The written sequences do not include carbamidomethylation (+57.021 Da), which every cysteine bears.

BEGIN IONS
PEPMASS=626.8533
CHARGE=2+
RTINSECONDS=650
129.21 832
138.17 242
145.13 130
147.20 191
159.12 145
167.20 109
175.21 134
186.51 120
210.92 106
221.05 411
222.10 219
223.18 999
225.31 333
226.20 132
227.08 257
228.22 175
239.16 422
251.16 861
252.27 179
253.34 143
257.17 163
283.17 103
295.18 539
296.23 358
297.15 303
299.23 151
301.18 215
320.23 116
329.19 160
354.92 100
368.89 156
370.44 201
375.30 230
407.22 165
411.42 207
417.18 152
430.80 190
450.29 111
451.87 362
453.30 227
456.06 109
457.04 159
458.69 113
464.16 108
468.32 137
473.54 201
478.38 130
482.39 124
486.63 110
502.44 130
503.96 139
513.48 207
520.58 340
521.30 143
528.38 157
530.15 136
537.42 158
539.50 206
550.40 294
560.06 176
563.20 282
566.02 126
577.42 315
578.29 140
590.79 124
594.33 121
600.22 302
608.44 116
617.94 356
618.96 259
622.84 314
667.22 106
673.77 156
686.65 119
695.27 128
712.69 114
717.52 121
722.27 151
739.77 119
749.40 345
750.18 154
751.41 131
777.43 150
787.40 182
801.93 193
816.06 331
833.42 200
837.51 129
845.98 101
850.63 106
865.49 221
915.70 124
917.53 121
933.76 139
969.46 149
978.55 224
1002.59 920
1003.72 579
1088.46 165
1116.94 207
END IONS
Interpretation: HLSAGDVAVQKK (secure, 99%)
Modified residues: none
Formula: C54H93N17O17
Intensity explained: 23%
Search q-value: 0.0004
Source protein: Polypeptide N-acetylgalactosaminyltransferase 10 (GALNT10, Q86SR1)
Precursor neutral mass: 1251.692 Da
Stretches of unproven order: H1-L2, A4-G5, D6-A8, V9-Q10
Peak annotations:
y1	147.20
a2	223.18
b2	251.16
y2-H2O	257.17
b3-H2O	320.23
y4	502.44
b6-H2O	563.20
precursor-H2O²⁺	617.94
y7	787.40
y9	915.70
b10	978.55
y10	1002.59
y10+i	1003.72

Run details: The sample material stems from Homo sapiens. Recorded for this sample: material: cerebrospinal fluid; time: first demyelinating attack. Peptides were generated by digestion with trypsin. Instrument: Orbitrap Fusion. MS2 resolution: low (0.5 m/z tolerance).